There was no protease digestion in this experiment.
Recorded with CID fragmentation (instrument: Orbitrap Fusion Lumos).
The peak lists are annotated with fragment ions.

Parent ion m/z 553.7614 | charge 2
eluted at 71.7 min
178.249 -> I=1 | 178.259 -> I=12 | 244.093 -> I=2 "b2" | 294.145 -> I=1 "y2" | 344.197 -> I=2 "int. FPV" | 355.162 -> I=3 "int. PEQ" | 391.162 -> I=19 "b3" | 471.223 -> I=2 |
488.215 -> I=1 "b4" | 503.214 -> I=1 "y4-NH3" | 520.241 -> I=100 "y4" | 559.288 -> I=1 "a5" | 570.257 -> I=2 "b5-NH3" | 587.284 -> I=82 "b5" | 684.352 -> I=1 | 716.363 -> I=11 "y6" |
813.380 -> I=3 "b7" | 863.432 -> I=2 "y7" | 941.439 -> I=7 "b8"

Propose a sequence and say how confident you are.
1) NEFPVPEQF (0.99)

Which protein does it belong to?
Adenylyl cyclase-associated protein 1 (CAP1, Q01518), residues 449 to 457.